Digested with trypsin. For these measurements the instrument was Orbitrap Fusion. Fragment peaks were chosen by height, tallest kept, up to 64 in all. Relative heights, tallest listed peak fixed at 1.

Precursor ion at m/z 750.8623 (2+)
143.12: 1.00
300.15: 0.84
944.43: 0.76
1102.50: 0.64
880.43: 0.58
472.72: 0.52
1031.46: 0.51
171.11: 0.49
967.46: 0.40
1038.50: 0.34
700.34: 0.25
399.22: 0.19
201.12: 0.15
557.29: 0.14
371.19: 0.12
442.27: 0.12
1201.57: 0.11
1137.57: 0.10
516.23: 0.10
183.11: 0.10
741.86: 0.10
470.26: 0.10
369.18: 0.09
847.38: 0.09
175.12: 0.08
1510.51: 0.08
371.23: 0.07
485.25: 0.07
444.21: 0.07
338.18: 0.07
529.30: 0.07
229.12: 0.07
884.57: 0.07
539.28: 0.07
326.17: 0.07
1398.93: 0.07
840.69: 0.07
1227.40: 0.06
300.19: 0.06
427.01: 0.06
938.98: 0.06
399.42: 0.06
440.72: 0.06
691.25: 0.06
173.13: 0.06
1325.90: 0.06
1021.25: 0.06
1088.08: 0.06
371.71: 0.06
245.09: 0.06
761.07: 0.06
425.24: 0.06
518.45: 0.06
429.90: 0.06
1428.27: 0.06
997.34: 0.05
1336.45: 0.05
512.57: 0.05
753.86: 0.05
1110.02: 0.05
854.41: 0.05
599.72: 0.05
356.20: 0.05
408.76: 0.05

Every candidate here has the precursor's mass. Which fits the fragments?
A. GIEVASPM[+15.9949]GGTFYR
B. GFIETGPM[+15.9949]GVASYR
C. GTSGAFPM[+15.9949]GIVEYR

A, which is GIEVASPM[+15.9949]GGTFYR. For the b and y ions, the match counts are 16 for A, 2 for B and 2 for C.

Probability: 99%
Fragment ions:
ion	m/z
a2	143.12
b2	171.11
y1	175.12
int(EV-CO)	201.12
int(EV)	229.12
int(PM[+15.9949])	245.09
b3	300.15
y2	338.18
a4	371.23
b4	399.22
y8-CH4SO++	440.72
a5	442.27
b5	470.26
y8++	472.72
y3	485.25
y9++	516.23
a6	529.30
b6-H2O	539.28
b6	557.29
y6	700.34
prec-H2O++	741.86
y7	847.38
y8-CH4SO	880.43
y8	944.43
y9-CH4SO	967.46
y9	1031.46
y10-CH4SO	1038.50
y10	1102.50
y11-CH4SO	1137.57
y11	1201.57